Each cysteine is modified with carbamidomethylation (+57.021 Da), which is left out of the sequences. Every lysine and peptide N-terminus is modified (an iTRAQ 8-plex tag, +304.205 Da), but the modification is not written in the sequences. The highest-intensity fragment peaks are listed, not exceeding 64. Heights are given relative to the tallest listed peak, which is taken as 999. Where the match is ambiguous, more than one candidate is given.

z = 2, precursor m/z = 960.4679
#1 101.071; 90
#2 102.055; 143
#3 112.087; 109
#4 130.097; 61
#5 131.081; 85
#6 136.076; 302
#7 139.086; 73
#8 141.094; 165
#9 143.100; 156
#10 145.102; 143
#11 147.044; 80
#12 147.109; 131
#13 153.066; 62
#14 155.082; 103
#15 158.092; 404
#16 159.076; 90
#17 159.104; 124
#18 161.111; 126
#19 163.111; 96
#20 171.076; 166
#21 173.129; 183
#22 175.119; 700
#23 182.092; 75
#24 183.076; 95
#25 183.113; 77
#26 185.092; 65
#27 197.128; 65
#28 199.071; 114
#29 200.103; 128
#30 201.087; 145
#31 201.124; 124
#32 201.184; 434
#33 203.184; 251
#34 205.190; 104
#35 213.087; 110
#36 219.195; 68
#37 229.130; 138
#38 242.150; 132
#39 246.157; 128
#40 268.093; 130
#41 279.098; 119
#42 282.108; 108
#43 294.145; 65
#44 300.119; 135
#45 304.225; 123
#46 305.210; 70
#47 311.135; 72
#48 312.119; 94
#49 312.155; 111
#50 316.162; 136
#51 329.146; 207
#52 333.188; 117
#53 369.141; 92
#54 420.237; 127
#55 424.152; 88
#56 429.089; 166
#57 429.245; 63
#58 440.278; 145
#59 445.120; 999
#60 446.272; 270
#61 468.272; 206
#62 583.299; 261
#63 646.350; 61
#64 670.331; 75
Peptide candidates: {"YDSM(ox)ESIQAELSAR": 0.99}
PTMs: oxidation on M4
Formula: C73[13C]7H130N21[15N]O30S
Error: -1.9 ppm
Intensity explained: 37%
Protein match: eEF1A lysine and N-terminal methyltransferase (Mettl13, A0A8I5ZV13)
Protein positions: 345-358
Neutral mass: 1918.921 Da
Stretches of unproven order: M4-Q8, A9-E10
What each peak is: {"175.119": "y1+", "246.157": "y2+", "333.188": "y3+", "446.272": "y4+", "646.350": "y6+", "468.272": "b1+", "583.299": "b2+", "670.331": "b3+", "158.092": "y1-NH3+", "229.130": "y2-NH3+", "316.162": "y3-NH3+", "429.245": "y4-NH3+", "440.278": "a1+", "311.135": "int(QAE-H2O)", "329.146": "int(QAE)", "101.071": "Imm-Q", "102.055": "Imm-E", "112.087": "Imm-R-NH3", "136.076": "Imm-Y", "305.210": "intact tag"}

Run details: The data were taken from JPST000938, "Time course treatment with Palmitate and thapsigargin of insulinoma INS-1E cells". Species of origin: Rattus rattus. Protein digestion was performed with trypsin. Run on LTQ Orbitrap Velos, fragmented with HCD.